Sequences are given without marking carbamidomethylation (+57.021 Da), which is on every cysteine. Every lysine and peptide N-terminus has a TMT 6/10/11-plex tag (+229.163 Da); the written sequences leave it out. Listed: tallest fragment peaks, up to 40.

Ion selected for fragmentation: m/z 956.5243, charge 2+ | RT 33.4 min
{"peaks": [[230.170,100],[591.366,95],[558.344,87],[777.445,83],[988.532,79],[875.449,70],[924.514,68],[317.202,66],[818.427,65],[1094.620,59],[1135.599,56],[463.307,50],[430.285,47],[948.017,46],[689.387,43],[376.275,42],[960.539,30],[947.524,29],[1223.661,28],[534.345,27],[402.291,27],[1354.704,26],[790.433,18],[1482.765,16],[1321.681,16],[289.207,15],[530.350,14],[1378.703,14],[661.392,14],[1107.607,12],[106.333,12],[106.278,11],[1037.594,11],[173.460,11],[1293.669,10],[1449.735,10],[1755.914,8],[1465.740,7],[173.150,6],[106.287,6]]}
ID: SIQMEGLFWGASK [0.99]
Theoretical neutral mass: 1911.0330 Da
Cleavages seen: 12 of 12
Fragment ions:
y1: 376.275
y2: 463.307
y3: 534.345
y4: 591.366
y5: 777.445
y6: 924.514
y7: 1037.594
y8: 1094.620
y9: 1223.661
y10: 1354.704
y11: 1482.765
b1: 317.202
b2: 430.285
b3: 558.344
b4: 689.387
b5: 818.427
b6: 875.449
b7: 988.532
b8: 1135.599
b9: 1321.681
b10: 1378.703
b11: 1449.735
y11-NH3: 1465.740
a1: 289.207
a2: 402.291
a3: 530.350
a4: 661.392
a5: 790.433
a7: 960.539
a8: 1107.607
p-H2O++: 947.524
p-NH3++: 948.017
whole tag: 230.170

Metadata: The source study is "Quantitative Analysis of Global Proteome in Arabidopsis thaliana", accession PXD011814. Material from Arabidopsis thaliana was analysed. Digestion enzyme: trypsin. Fragment spectra were generated by HCD and measured on Q Exactive.